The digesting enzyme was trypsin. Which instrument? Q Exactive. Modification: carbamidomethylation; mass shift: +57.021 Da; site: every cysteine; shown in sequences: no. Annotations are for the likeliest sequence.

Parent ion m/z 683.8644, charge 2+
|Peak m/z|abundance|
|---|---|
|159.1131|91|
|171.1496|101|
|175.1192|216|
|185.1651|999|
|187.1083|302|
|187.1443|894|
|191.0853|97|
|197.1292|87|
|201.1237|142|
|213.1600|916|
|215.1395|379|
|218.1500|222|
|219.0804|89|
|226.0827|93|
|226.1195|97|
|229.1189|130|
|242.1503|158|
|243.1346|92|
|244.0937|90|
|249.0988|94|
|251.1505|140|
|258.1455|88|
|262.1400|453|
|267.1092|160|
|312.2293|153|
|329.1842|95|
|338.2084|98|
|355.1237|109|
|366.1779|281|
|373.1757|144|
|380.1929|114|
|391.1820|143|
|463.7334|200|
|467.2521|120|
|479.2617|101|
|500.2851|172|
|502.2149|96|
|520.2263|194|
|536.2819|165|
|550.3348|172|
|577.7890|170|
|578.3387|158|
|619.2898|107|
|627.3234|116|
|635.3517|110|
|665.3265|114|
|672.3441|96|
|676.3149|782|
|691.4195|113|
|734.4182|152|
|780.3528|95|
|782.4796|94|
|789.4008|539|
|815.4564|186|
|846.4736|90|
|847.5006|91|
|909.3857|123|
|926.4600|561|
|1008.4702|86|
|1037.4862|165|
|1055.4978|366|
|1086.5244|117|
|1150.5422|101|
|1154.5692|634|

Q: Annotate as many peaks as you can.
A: 185.1651 is a_2+, 213.1600 is b_2+, 676.3149 is y_6+, 1154.5692 is y_10+, 926.4600 is y_8+, 789.4008 is y_7+, 262.1400 is y_2+, 1055.4978 is y_9+, 366.1779 is internal VEH, 463.7334 is y_8++, 520.2263 is y_4+, 577.7890 is y_10++, 1037.4862 is y_9-H2O+, 267.1092 is internal EH, 312.2293 is b_3+, 373.1757 is y_3-H2O+, 391.1820 is y_3+, 201.1237 is internal VE-CO, 251.1505 is internal HL, 229.1189 is internal VE, 627.3234 is y_11++, 380.1929 is internal EHL, 691.4195 is b_6+, 619.2898 is y_5+, 479.2617 is internal VEHL, 502.2149 is y_4-H2O+, 249.0988 is internal EH-H2O, 847.5006 is b_8+

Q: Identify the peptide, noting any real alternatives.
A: IVVEHLGVEEDK, 99%

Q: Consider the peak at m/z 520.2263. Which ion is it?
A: m/z 520.2263 is due to y_4+, that is, the last 4 residues (EEDK), charge 1+.

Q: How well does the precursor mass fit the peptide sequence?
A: m/z calculated: 683.8643. Resulting error: +0.2 ppm.

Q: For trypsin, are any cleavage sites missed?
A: Missed cleavages: none.

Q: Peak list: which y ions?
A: y2, y3, y4, y5, y6, y7, y8, y9, y10 and y11.